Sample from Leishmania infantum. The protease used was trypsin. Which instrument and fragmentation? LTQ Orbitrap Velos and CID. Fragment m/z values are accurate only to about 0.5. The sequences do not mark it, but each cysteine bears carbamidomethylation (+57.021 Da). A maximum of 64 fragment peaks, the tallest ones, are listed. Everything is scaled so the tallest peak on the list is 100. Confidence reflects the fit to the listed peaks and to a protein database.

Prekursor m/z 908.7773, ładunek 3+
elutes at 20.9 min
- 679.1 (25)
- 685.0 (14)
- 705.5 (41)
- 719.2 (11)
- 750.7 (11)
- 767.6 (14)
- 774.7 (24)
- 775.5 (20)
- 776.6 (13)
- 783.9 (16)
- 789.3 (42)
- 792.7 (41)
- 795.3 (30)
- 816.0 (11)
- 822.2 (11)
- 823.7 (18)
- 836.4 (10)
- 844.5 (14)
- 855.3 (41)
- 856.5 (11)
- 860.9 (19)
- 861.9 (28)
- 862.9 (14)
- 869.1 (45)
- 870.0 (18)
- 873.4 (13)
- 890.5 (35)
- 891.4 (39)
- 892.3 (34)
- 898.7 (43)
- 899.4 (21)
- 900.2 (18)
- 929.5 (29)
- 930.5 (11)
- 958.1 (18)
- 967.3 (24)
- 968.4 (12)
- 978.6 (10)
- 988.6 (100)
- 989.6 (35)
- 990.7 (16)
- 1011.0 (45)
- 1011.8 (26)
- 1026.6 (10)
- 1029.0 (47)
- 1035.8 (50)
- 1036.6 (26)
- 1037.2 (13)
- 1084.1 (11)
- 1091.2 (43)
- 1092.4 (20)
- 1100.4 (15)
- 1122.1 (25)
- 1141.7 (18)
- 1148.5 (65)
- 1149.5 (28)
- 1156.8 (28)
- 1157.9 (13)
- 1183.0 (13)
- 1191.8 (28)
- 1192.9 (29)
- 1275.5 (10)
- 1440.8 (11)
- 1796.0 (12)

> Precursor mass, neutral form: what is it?
Subtract 1.00728 from the m/z and multiply the result by 3: 2723.310 Da.

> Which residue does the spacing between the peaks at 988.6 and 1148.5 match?
A residue mass of 160.0, that of cysteine (C) with carbamidomethylation, matches the observed gap of 159.9.

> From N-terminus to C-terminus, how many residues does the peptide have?
It has 25 residues.

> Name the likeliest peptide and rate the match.
AASIALQHHPDINAHCPADCSALVR, almost certain

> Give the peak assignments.
y(12) 2+: 679.1
b(13) 2+: 685.0
y(6): 705.5
b(15) 2+: 789.3
y(14) 2+: 792.7
b(16) 2+: 869.1
y(8)-H2O: 873.4
y(8): 891.4
y(16) 2+: 898.7
b(9): 929.5
b(9) isotope: 930.5
y(17)-H2O 2+: 958.1
y(17) 2+: 967.3
y(9): 988.6
y(9) isotope: 989.6
b(19) 2+: 1011.0
b(10): 1026.6
y(18) 2+: 1035.8
b(11): 1141.7
y(10): 1148.5
y(10) isotope: 1149.5
y(21) 2+: 1191.8
b(24) 2+: 1275.5
y(16): 1796.0

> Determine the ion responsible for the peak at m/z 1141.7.
That peak, m/z 1141.7, is b(11): the first 11 residues (AASIALQHHPD), charge 1+.

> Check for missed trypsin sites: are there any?
None were missed.

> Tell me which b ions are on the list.
b9, b10, b11, b13, b15, b16, b19 and b24.